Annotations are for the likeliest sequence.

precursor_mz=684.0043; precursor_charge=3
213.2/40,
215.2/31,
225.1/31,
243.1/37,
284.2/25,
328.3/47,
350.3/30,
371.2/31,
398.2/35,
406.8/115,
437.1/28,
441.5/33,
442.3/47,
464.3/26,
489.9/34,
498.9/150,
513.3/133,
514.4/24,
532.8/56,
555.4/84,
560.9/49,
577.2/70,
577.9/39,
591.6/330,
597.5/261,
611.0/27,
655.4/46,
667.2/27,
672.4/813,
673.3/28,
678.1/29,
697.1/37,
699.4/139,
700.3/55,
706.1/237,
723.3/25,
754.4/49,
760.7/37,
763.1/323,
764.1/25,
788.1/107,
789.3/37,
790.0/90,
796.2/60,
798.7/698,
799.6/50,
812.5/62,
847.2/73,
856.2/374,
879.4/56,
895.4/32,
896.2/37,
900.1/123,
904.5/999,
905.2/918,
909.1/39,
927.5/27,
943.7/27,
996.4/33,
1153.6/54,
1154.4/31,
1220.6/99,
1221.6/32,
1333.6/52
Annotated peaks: [(215.2, "a2"), (225.1, "b2-H2O"), (243.1, "b2"), (350.3, "y6++"), (371.2, "y3"), (406.8, "y7++"), (442.3, "y4"), (464.3, "y8++"), (513.3, "y5"), (514.4, "y5 isotope"), (597.5, "y16-H2O+++"), (655.4, "y11++"), (699.4, "y6"), (700.3, "y6 isotope"), (706.1, "y12++"), (723.3, "b7-H2O"), (763.1, "y13++"), (798.7, "y14++"), (812.5, "y7"), (856.2, "y15++"), (879.4, "b8-H2O"), (900.1, "b16-H2O++"), (904.5, "y16++"), (909.1, "b16++"), (927.5, "y8"), (1153.6, "y10"), (1154.4, "y10 isotope"), (1220.6, "b11-H2O"), (1333.6, "b12-H2O")]
Sequences that fit:
#1 ELPDANTRPEDLWAAHSK [firm, 99%]
Elemental formula: C89H136N26O30
Theoretical neutral mass: 2048.9916 Da
Precursor error: -0.2 ppm
Explained intensity: 54%
Cleavages seen: 14 of 17
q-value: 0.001
Measured neutral mass: 2048.991 Da
Stretches of unproven order: E1-L2, P9-E10, S17-K18

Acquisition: Taxonomy: Arabidopsis thaliana. Conditions of this sample: material: recombinant phototropin2 protein. enzyme=trypsin. MS instrument: LTQ Orbitrap | fragmentation: CID. Expect fragment mass errors of up to 0.5 m/z.